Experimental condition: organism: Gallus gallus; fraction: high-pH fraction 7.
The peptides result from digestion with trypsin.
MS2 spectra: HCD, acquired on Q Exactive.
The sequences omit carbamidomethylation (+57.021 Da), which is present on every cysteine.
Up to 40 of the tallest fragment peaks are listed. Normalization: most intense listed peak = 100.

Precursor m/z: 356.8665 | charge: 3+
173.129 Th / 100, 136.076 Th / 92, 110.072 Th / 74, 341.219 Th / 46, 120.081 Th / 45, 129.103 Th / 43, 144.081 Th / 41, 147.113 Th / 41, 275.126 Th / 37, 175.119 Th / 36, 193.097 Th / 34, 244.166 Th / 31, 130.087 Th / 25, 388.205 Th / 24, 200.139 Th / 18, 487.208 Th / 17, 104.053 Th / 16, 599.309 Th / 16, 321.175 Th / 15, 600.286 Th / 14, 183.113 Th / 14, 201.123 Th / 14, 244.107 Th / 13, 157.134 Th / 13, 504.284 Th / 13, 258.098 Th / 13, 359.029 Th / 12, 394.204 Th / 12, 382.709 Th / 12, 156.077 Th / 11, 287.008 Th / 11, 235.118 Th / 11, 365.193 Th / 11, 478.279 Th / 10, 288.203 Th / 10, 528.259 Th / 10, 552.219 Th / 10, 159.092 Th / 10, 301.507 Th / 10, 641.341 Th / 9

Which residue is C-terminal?
Lysine, K.

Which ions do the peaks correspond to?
[(110.072, "H immonium"), (129.103, "y1-H2O"), (130.087, "y1-NH3"), (136.076, "Y immonium"), (147.113, "y1"), (173.129, "a2"), (183.113, "b2-H2O"), (201.123, "b2"), (244.166, "y2"), (321.175, "y5^2+"), (341.219, "y3"), (365.193, "internal-NLH"), (478.279, "internal-LNLH"), (504.284, "y4"), (528.259, "internal-NLHY"), (641.341, "y5")]

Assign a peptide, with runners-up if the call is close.
SLNLHYPPK
Assignment confidence: near certain
Runners-up: none

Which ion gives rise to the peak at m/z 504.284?
m/z 504.284 represents y4, namely the last 4 residues (YPPK), charge 1+.

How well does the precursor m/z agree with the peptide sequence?
The calculated m/z is 356.8661, so the error is +1.2 ppm.